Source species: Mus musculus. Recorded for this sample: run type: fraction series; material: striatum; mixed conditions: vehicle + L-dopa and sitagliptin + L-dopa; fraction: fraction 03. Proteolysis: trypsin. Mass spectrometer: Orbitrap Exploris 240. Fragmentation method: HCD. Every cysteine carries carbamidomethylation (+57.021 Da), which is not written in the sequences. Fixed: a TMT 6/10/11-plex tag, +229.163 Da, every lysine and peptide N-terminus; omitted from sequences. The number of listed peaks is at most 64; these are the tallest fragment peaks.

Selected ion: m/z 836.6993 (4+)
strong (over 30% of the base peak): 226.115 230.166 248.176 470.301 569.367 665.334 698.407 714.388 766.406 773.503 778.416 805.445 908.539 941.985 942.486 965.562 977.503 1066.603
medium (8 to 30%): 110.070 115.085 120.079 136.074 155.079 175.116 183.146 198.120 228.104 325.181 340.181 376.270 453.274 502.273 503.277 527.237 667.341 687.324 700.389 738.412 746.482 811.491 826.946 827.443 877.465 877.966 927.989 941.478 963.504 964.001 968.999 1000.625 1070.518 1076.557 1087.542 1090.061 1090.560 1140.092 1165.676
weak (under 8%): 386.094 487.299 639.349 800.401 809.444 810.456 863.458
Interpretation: GAGSYIYEKPQTEAPQVTGPIEVPVVR [confident, 99%]
PTMs: only the fixed ones
Chemical formula: C146[13C]8H245N35[15N]2O45
Precursor error: -16.4 ppm
Explained intensity: 62%
Backbone bonds with an ion: 19 of 26
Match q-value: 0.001
Protein: Cysteine-rich protein 2 (Crip2, Q9DCT8)
Position in protein: 71-97
Taxon: Mus musculus
Neutral mass: 3342.768 Da
Specificity: one end was not made by the enzyme
Ion assignments:
136.074: Y immonium
155.079: internal GP
175.116: y1
198.120: internal PQ-CO
226.115: internal PQ
230.166: cleaved tag
325.181: internal PQV
340.181: internal PIE
453.274: y4-NH3
470.301: y4
487.299: internal EK
502.273: b4
527.237: internal SYIY
569.367: y5
665.334: b5
698.407: y6
714.388: b9^2+
778.416: b6
811.491: y7
826.946: b11^2+
827.443: b11^2+ isotope
877.465: b12^2+
908.539: y8
941.478: b7
941.985: b13^2+
942.486: b13^2+ isotope
965.562: y9
968.999: b14-NH3^2+
977.503: b14^2+
1066.603: y10
1070.518: b8
1090.061: b16^2+
1090.560: b16^2+ isotope
1165.676: y11